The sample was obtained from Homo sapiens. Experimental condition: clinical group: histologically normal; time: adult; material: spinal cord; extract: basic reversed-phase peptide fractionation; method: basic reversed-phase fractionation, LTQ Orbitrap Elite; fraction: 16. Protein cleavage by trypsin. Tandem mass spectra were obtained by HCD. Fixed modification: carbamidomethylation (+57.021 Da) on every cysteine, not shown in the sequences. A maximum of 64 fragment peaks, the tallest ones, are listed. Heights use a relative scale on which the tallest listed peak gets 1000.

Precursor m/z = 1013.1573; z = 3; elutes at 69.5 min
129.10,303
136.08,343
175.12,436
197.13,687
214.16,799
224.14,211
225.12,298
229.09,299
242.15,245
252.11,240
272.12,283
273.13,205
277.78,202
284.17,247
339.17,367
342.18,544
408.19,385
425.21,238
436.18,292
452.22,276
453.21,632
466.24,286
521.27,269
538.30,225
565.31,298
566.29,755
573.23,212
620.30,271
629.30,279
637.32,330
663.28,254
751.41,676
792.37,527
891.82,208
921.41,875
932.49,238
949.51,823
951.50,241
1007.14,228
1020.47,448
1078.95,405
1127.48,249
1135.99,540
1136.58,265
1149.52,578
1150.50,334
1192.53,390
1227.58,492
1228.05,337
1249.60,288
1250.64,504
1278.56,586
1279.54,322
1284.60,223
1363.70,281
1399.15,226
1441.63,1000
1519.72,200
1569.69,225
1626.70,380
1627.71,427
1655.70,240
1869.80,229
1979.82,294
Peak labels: {"y10": 1441.63, "y6": 921.41, "a2": 214.16, "b5-NH3": 566.29, "b4-NH3": 453.21, "y9": 1278.56, "y8": 1149.52, "int LNN": 342.18, "y5": 792.37, "y19^2": 1227.58, "y7": 1020.47, "y1": 175.12, "y16^2": 1078.95, "b3-NH3": 339.17, "Y immonium": 136.08, "b6-NH3": 637.32, "int NN": 229.09, "b2-NH3": 225.12, "b5-H2O": 565.31, "y3": 466.24, "y4": 629.30, "b4-H2O": 452.22, "b2": 242.15, "precursor-NH3^3": 1007.14, "b2-H2O": 224.14}
Match: QLNNLALLCQNQGKYEEVEYYYQR via the M+1 peak
Chance of being right: 55%
Other possibilities: QLNNLALLCQN(+0.98)QGKYEEVEYYYQR, 20%; QLNNLALLCQNQ(+0.98)GKYEEVEYYYQR, 10%; none of these, 15%
Source protein: Kinesin light chain 1 (KLC1, Q07866)
Residues: 341-364
Organism: Homo sapiens
Measured neutral mass: 3036.450 Da (M+1 peak)